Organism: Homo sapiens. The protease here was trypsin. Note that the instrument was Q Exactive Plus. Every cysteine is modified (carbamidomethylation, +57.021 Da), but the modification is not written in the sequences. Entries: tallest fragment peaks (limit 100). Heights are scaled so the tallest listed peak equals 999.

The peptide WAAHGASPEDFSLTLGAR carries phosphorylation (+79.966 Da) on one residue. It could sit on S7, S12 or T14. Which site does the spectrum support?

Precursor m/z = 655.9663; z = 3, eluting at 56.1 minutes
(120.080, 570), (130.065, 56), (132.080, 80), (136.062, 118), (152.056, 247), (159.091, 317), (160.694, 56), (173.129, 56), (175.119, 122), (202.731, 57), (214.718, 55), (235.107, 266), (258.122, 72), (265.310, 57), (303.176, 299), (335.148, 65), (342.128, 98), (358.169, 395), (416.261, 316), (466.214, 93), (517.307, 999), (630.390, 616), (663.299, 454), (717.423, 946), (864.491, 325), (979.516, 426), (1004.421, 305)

Assigned site S7: WAAHGAS[Phospho]PEDFSLTLGAR. y7+ at 717.423, y8+ at 864.491 and y9+ at 979.516 can be matched with the modification on S7, but not with it on S12. Checked against y5+ at 517.307, y6+ at 630.390 and y7+ at 717.423: S7 fits, no fit for T14.

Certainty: 99%
Assigned peaks: 120.08 imm F | 159.09 imm W | 175.12 y1+ | 235.11 int FS | 258.12 b2+ | 303.18 y3+ | 342.13 int PED | 416.26 y4+ | 466.21 b4+ | 517.31 y5+ | 630.39 y6+ | 663.30 b7-H3PO4+ | 717.42 y7+ | 864.49 y8+ | 979.52 y9+ | 1004.42 b10-H3PO4+